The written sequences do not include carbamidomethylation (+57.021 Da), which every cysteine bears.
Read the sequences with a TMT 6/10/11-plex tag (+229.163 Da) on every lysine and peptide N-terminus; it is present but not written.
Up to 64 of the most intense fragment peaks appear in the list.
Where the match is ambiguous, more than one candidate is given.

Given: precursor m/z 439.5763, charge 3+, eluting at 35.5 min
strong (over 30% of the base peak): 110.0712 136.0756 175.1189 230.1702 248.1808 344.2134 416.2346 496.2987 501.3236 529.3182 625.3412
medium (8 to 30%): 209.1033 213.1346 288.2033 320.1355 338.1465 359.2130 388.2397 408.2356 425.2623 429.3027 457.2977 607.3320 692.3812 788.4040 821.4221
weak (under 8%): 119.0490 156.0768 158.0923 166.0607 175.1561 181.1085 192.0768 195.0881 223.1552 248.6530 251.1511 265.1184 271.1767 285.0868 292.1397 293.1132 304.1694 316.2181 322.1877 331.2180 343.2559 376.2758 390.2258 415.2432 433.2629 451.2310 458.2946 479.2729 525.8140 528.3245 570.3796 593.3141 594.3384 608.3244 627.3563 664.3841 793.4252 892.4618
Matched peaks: y1 +R 175.1189, y2 +I 288.2033, y3 +H 425.2623, y3++ 213.1346, y4 +A 496.2987, y4++ 248.6530, y5 +E 625.3412, y6 +Y 788.4040, b1 +E 359.2130, b2 +G 416.2346, b3 +I 529.3182, b4 +Y 692.3812, b5 +E 821.4221, b6 +A 892.4618, y1-NH3 158.0923, y2-NH3 271.1767, y3-NH3 408.2356, y4-NH3 479.2729, y5-H2O 607.3320, y5-H2O++ 304.1694, a1 331.2180, a2 388.2397, a3 501.3236, a4 664.3841, a5 793.4252, internal AH-CO 181.1085, internal AH 209.1033, internal HI-CO 223.1552, internal HI 251.1511, internal YE-CO 265.1184, internal YE 293.1132, internal EAH-H2O 320.1355, internal AHI 322.1877, internal EAH 338.1465, internal EAHI 451.2310, immonium H 110.0712, immonium Y 136.0756, cleaved tag 230.1702
Call: EGIYEAHIR
Confidence: 0.99
Mass error: -1.3 ppm
Explained intensity: 80%
Bond coverage: 8 of 8
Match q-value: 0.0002
Residues whose order the peaks leave open: none

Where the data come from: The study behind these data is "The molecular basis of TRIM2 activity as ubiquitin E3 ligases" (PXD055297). The study's record names Homo sapiens and Mus musculus. Sample details: method: TMT isobaric labelling, high pH reversed-phase fractionation, nanoLC-MS/MS DDA; fraction: fraction 7. Protease for the digest: trypsin. For these spectra the fragmentation method was HCD.